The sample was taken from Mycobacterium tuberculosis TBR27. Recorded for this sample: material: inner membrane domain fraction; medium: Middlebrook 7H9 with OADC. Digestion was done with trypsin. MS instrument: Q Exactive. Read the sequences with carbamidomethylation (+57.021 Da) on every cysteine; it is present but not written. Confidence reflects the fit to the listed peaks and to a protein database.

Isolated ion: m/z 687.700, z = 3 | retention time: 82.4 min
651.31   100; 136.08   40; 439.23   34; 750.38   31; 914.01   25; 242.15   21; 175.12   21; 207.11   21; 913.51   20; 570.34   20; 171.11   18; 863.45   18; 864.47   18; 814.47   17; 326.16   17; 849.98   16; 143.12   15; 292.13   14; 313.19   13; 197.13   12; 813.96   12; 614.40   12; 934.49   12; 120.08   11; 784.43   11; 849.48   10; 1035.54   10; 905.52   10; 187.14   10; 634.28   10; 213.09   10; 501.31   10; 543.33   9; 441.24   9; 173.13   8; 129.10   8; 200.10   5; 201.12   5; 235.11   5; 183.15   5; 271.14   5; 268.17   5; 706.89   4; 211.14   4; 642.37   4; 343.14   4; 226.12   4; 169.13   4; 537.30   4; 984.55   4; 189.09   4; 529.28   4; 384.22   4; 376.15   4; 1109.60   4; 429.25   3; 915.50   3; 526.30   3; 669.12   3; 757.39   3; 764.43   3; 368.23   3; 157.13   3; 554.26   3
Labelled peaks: 175.12 [y1], 439.23 [y3], 554.26 [y4], 651.31 [y5], 326.16 [y5^2], 750.38 [y6], 934.49 [y8], 1035.54 [y9], 171.11 [b2], 242.15 [b3], 313.19 [b4], 441.24 [b5], 634.28 [y5-NH3], 537.30 [b6-NH3], 143.12 [a2], 169.13 [int(VP-CO)], 197.13 [int(VP)], 200.10 [int(AQ)], 213.09 [int(PD)], 271.14 [int(AAQ)], 376.15 [int(PDY)], 384.22 [int(LAAQ)], 136.08 [Y immonium]
ID: GLAAQLAAAAGMTALVPDYTR
Estimated probability: 99%
Modified residues: none
Monoisotopic mass: 2060.0725 Da
Matched intensity: 52%
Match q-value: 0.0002
Source protein: Putative acetyl-hydrolase LipR (lipR, P9WK85)
Position in protein: 90-110
Order taken from the database: G1-L2, L6-M12, A14-L15, Y19-T20